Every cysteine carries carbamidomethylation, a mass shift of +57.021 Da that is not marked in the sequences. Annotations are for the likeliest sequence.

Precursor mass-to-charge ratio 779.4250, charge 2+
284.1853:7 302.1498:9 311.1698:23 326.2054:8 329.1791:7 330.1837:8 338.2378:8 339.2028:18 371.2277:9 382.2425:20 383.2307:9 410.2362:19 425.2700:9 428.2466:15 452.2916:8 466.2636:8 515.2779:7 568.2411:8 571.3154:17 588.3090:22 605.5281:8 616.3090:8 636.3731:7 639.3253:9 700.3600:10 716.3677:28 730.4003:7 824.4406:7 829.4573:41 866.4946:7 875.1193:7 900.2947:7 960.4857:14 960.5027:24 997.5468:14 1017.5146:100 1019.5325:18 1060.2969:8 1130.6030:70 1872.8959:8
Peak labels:
y6	588.3090
y7 +Q	716.3677
y8 +L	829.4573
y9 +M	960.4857
y10 +G	1017.5146
y11 +L	1130.6030
b4	329.1791
b5 +V	428.2466
b4-18	311.1698
b5-18	410.2362
internal-IASV	371.2277
Peptide call: GIASVLGMLQLGADGR (high, 90%)
Mods: none | Chemical formula: C66H116N20O21S | Calculated monoisotopic mass: 1556.8345 Da | Precursor mass error: +0.6 ppm | Matched intensity: 54% | Bonds covered: 7 of 15 | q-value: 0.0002 | From protein: Glia-derived nexin (SERPINE2, P07093) | Location: 57-72 | Termini: one end was not made by the enzyme | Stretches of unproven order: G1-S4, L11-R16

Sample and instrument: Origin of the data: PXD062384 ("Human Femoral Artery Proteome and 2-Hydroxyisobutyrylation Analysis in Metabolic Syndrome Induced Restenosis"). Organism: Homo sapiens. Proteins were cut into peptides with trypsin. Instrument | timsTOF Pro. Processing: isotope clusters collapsed and converted to charge 1; other peaks left as measured.